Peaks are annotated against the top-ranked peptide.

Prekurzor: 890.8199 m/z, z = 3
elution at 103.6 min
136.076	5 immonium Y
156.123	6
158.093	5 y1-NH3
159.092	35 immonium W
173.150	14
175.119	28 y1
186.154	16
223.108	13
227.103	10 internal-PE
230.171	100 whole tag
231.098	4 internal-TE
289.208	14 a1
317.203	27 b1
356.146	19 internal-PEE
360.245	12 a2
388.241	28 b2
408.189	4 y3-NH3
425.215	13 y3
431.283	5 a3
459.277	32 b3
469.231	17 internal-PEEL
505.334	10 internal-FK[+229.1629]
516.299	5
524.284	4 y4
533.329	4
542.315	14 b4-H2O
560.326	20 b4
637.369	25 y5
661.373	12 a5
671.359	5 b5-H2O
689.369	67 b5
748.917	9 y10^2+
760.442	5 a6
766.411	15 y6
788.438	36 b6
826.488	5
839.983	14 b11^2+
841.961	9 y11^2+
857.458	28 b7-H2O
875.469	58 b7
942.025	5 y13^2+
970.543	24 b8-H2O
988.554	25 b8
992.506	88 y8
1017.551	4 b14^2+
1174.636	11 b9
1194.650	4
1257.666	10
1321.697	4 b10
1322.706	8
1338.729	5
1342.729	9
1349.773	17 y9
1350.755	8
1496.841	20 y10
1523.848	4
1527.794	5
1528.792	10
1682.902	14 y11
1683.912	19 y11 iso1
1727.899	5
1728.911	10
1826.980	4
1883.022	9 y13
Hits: {"[+229.1629]-SAATEVSLWFK[+229.1629]PEELVSYR": "99%"}
Monoisotopic mass: 2669.4470 Da; Intensity explained: 87%; Source protein: Nucleoside diphosphate kinase (nme2b.2, Q7SXL4); Protein's organism: Danio rerio; Order taken from the database: P12-E13, S17-Y18

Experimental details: In terms of species, the sample is from Danio rerio. Conditions of this sample: material: testis; time: 21 days exposure. Proteolysis was carried out with trypsin. The measurements were made on Q Exactive.